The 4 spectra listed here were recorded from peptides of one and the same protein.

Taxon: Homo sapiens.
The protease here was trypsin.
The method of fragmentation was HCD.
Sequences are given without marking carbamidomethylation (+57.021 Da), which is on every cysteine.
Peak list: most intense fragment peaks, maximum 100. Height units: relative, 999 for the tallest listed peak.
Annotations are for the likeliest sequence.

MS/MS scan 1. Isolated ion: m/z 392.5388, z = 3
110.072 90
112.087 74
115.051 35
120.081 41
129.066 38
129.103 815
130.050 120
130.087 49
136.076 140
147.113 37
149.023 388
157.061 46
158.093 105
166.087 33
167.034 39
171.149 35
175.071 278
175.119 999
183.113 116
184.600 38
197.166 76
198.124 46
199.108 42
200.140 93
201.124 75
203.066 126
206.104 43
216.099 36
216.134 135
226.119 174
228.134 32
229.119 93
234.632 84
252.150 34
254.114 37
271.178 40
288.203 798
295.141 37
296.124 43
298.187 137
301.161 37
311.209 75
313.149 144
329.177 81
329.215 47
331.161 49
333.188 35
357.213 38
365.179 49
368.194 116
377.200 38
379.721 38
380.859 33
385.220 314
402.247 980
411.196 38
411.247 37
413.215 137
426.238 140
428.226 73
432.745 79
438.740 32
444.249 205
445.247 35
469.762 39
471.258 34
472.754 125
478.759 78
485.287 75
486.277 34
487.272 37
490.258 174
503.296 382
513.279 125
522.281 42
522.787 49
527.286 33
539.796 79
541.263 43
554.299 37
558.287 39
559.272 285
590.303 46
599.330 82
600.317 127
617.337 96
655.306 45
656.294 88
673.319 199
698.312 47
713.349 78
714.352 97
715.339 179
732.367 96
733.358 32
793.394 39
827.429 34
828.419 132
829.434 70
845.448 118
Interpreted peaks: 175.119: y1 +R, 288.203: y2 +I, 402.247: y3 +N, 503.296: y4 +T, 252.150: y4^2, 617.337: y5 +N, 732.367: y6 +N(deam), 845.448: y7 +L, 487.272: y8^2 +K, 203.066: b2 +DS, 331.161: b3 +K, 166.087: b3^2, 444.249: b4 +L, 559.272: b5 +N(deam), 673.319: b6 +N, 158.093: y1-NH3, 271.178: y2-NH3, 385.220: y3-NH3, 485.287: y4-H2O, 599.330: y5-H2O, 600.317: y5-NH3, 714.352: y6-H2O, 715.339: y6-NH3, 827.429: y7-H2O, 828.419: y7-NH3, 478.759: y8-NH3^2, 522.281: y9-NH3^2, 313.149: b3-H2O, 426.238: b4-H2O, 541.263: b5-H2O, 655.306: b6-H2O, 656.294: b6-NH3, 175.071: a2, 198.124: int(SK-H2O), 200.140: int(NI-CO), 201.124: int(LN(deam)-CO), 216.099: int(NT), 216.134: int(SK), 228.134: int(NI), 229.119: int(LN(deam)), 357.213: int(KLN(deam)), 471.258: int(KLN(deam)N), 112.087: immonium R-NH3, 522.787: y9-NH3^2 13C
Candidates: {"DSKLN(deam)NTNIR": "98%"}

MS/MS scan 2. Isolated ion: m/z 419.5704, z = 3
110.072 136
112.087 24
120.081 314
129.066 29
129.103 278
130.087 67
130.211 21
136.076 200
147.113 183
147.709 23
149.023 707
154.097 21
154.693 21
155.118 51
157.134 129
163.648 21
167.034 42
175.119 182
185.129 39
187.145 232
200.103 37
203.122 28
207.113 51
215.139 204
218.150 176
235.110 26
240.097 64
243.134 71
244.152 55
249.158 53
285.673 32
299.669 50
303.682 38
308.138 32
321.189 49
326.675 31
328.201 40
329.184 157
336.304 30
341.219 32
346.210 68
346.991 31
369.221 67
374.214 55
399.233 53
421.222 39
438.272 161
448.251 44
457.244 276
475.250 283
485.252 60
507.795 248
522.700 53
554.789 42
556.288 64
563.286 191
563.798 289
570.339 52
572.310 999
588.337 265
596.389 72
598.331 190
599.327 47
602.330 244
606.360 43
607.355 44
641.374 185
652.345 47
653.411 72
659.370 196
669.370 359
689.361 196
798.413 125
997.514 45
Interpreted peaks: 147.113: y1 +K, 218.150: y2 +A, 346.210: y3 +Q, 475.250: y4 +E, 588.337: y5 +L, 659.370: y6 +A, 507.795: y9^2 +RAQ, 572.310: y10^2 +E, 243.134: b2 +LE, 399.233: b3 +R, 598.331: b5 +AQ, 299.669: b5^2, 669.370: b6 +A, 129.103: y1-H2O, 130.087: y1-NH3, 328.201: y3-H2O, 329.184: y3-NH3, 457.244: y4-H2O, 641.374: y6-H2O, 321.189: y6-H2O^2, 421.222: y8-NH3^2, 563.798: y10-NH3^2, 652.345: b6-NH3, 326.675: b6-NH3^2, 215.139: a2, 570.339: a5, 157.134: int(AL-CO), 185.129: int(AL), 200.103: int(AQ), 112.087: immonium R-NH3
Candidates: {"LERAQALEQAK": "99%"}

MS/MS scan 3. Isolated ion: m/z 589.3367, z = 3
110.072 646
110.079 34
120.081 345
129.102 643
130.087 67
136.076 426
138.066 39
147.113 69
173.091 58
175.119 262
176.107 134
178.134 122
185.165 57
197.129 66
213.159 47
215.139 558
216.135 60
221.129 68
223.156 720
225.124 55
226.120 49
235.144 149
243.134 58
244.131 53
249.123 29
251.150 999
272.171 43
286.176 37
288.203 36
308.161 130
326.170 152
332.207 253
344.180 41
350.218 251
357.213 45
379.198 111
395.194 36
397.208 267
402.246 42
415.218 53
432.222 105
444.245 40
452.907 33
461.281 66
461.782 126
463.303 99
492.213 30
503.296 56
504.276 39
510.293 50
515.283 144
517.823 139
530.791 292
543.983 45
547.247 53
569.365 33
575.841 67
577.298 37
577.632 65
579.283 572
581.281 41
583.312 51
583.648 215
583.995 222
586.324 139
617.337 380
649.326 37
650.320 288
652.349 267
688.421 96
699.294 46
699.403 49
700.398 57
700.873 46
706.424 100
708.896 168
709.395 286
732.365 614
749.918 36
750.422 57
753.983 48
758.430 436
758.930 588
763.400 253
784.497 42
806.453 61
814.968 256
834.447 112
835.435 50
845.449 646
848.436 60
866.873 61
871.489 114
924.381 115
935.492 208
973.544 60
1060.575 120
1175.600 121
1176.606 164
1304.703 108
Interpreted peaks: 175.119: y1 +R, 288.203: y2 +I, 402.246: y3 +N, 503.296: y4 +T, 617.337: y5 +N, 732.365: y6 +N(deam), 845.449: y7 +L, 973.544: y8 +K, 1060.575: y9 +S, 530.791: y9^2, 1175.600: y10 +D, 652.349: y11^2 +K, 708.896: y12^2 +I, 758.430: y13^2 +V, 814.968: y14^2 +L, 251.150: b2 +HL, 350.218: b3 +V, 463.303: b4 +I, 706.424: b6 +KD, 461.281: b8^2 +SK, 517.823: b9^2 +L, 749.918: y13-NH3^2, 806.453: y14-NH3^2, 332.207: b3-H2O, 688.421: b6-H2O, 223.156: a2, 185.165: int(LV-CO), 213.159: int(LV), 216.135: int(SK), 244.131: int(KD), 357.213: int(IKD), 444.245: int(IKDS), 110.072: immonium H, 709.395: y12^2 13C, 750.422: y13-NH3^2 13C, 758.930: y13^2 13C, 1176.606: y10 13C
Candidates: {"HLVIKDSKLN(deam)NTNIR": "99%"}

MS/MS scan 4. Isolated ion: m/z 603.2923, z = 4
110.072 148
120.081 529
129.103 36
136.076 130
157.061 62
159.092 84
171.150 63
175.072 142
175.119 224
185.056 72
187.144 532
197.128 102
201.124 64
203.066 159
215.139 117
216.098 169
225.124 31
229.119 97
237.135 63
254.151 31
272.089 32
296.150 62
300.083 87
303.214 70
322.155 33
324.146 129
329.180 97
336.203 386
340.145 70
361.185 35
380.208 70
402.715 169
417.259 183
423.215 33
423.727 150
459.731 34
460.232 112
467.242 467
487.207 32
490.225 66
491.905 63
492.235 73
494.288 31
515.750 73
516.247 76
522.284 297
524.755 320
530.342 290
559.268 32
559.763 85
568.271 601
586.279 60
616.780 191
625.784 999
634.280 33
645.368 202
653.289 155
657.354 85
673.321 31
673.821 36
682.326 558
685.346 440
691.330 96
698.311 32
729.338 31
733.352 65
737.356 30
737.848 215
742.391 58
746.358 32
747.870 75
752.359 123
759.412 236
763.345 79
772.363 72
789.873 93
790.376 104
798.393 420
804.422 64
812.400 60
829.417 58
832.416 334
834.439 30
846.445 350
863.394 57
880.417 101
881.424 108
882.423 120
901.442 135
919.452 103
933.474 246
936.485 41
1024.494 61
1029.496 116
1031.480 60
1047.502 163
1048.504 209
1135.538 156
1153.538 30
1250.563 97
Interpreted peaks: 175.119: y1 +R, 303.214: y2 +K, 417.259: y3 +N, 530.342: y4 +I, 645.368: y5 +D, 759.412: y6 +N, 380.208: y6^2, 846.445: y7 +S, 423.727: y7^2, 933.474: y8 +S, 467.242: y8^2, 1048.504: y9 +N(deam), 524.755: y9^2, 1135.538: y10 +S, 568.271: y10^2, 1250.563: y11 +D, 625.784: y11^2, 682.326: y12^2 +L, 746.358: y13^2 +Q, 789.873: y14^2 +S, 336.203: b3 +VVH, 522.284: b4 +W, 685.346: b5 +Y, 832.416: b6 +F, 919.452: b7 +S, 460.232: b7^2, 1047.502: b8 +Q, 742.391: y6-NH3, 829.417: y7-NH3, 1031.480: y9-NH3, 516.247: y9-NH3^2, 559.268: y10-H2O^2, 559.763: y10-NH3^2, 616.780: y11-H2O^2, 673.821: y12-NH3^2, 737.356: y13-H2O^2, 737.848: y13-NH3^2, 901.442: b7-H2O, 1029.496: b8-H2O, 673.321: b11-NH3^2, 171.150: a2, 494.288: a4, 657.354: a5, 804.422: a6, 157.061: int(SS-H2O), 175.072: int(SS), 185.056: int(DS-H2O), 201.124: int(LD-CO), 203.066: int(DS), 216.098: int(SQ), 229.119: int(LD), 237.135: int(VH), 296.150: int(HW-CO), 324.146: int(HW), 329.180: int(SQL), 423.215: int(VHW), 487.207: int(HWY), 586.279: int(VHWY), 634.280: int(HWYF), 110.072: immonium H, 120.081: immonium F, 136.076: immonium Y, 159.092: immonium W, 790.376: y14^2 13C
Candidates: {"VVHWYFSQLDSN(deam)SSNDINKR": "99%"}

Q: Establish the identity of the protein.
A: SPARC-related modular calcium-binding protein 1 (SMOC1, Q9H4F8).

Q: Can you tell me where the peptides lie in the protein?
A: LERAQALEQAK (97-107), HLVIKDSKLNNTNIR (205-219), DSKLNNTNIR (210-219), VVHWYFSQLDSNSSNDINKR (363-382).

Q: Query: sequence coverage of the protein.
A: 46 of 434 residues covered (11%).